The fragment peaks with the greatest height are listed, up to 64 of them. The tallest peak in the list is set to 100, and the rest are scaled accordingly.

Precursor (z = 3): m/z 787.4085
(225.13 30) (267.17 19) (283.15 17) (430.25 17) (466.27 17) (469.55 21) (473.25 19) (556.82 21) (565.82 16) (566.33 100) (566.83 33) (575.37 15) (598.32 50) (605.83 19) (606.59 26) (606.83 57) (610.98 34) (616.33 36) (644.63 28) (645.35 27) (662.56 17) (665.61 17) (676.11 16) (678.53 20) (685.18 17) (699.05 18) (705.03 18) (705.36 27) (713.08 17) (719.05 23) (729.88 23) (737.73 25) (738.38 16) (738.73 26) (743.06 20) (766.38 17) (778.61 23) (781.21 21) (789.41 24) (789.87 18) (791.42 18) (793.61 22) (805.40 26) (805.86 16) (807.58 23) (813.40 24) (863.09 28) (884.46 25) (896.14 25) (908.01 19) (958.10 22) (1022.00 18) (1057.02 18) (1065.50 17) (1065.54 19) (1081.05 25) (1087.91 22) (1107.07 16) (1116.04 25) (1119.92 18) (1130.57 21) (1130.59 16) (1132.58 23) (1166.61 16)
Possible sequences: {"VTHQNPAGPVASAPELESKESVL": 0.99}
Modifications: none
Molecular formula: C102H166N28O36
Bond coverage: 10 of 22
Neutral mass: 2359.204 Da
Identified fragments:
  466.27 b(4)
  565.82 y(10)++
  575.37 y(5)
  606.83 b(13)-H2O++
  662.56 y(6)
  729.88 y(14)++
  778.61 y(15)++
  791.42 y(7)
  805.40 b(8)
  884.46 b(9)-H2O or b(18)-H2O++
  1022.00 b(20)++
  1065.54 b(21)++
  1081.05 y(21)++
  1130.57 y(10)

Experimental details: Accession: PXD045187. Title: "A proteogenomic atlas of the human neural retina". Derived from Homo sapiens. Sample conditions: material: neural retina; clinical group: healthy (no visual impairment). The digest was prepared with chymotrypsin. Source instrument: timsTOF Pro 2. MS2 resolution: low (0.5 m/z tolerance).